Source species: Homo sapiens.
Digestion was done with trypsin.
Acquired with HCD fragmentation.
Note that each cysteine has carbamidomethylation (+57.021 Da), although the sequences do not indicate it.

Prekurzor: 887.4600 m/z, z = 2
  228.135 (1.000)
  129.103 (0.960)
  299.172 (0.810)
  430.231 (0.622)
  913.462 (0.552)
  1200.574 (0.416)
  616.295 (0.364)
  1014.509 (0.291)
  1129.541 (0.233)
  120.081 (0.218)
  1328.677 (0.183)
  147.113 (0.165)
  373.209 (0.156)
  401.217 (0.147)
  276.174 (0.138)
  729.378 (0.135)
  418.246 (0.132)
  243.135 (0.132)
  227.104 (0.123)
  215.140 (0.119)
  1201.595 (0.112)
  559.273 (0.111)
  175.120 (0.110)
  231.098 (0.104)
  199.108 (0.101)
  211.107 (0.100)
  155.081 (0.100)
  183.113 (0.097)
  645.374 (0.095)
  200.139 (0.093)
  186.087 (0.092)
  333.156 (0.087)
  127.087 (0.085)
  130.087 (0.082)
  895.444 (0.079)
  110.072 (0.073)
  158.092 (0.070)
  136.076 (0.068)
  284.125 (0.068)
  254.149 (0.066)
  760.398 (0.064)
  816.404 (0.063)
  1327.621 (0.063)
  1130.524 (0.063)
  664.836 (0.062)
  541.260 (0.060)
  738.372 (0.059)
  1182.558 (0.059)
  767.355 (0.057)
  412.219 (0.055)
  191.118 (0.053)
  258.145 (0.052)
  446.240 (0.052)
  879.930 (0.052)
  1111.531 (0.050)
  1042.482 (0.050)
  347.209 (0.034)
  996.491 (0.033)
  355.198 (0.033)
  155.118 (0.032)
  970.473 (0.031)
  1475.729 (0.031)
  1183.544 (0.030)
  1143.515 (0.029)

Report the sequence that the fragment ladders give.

Precursor m/z 887.4600 at 2+ works out to 1772.905 Da neutral mass.

y ions in order from the C-terminus, measured from water plus a proton (19.018):
y1 147.113: +128.095 = K
y3 373.209: +226.096 = a gap that may be E + P (this step gives no order)
y4 430.231: +57.022 = G
y5 559.273: +129.042 = E
y6 616.295: +57.022 = G
y7 729.378: +113.083 = L/I
y8 816.404: +87.026 = S
y9 913.462: +97.058 = P
y10 1014.509: +101.047 = T
y11 1129.541: +115.032 = D
y12 1200.574: +71.033 = A
y13 1328.677: +128.103 = K
y14 1475.729: +147.052 = F
Taking the last y ion from MH+ leaves 298.18 = a gap that this step does not resolve

b ions, from the N-terminus, starting at a proton (1.007):
b2 228.135: +227.128 = a gap that may be A + R, or L/I + N, or Q + V (this step gives no order)
b3 299.172: +71.037 = A
b4 446.240: +147.068 = F
b6 645.374: +199.134 = a gap that may be A + K (this step gives no order)
b7 760.398: +115.024 = D

Combined: (227.128 Da)AFKADTPSLGEG(226.096 Da)K. These steps give only the mass of each gap. I and L are not distinguished.

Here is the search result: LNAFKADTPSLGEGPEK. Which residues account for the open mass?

Gap 227.128 -> LN (227.127)
Gap 226.096 -> PE (226.095)
Total: 1772.894 Da calculated, 1772.905 Da from the precursor.

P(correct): 0.90
Peaks accounted for:
- immonium F, 120.081
- int GP-CO, 127.087
- y_1-H2O+, 129.103
- y_1-NH3+, 130.087
- y_1+, 147.113
- int GP, 155.081
- int NA-CO, 158.092
- int NA, 186.087
- int TP, 199.108
- a_2+, 200.139
- b_2-NH3+, 211.107
- int PE, 227.104
- b_2+, 228.135
- y_2-H2O+, 258.145
- int EGP, 284.125
- b_3+, 299.172
- int NAF, 333.156
- int AFK, 347.209
- y_3-H2O+, 355.198
- y_3+, 373.209
- y_4-H2O+, 412.219
- a_4+, 418.246
- y_4+, 430.231
- b_4+, 446.240
- y_5-H2O+, 541.260
- y_5+, 559.273
- y_6+, 616.295
- b_6+, 645.374
- y_13++, 664.836
- y_7+, 729.378
- y_14++, 738.372
- b_7+, 760.398
- y_8+, 816.404
- y_9-H2O+, 895.444
- y_9+, 913.462
- y_10-H2O+, 996.491
- y_10+, 1014.509
- y_11-H2O+, 1111.531
- y_11+, 1129.541
- y_12-H2O+, 1182.558
- y_12-NH3+, 1183.544
- y_12+, 1200.574
- y_13+, 1328.677
- y_14+, 1475.729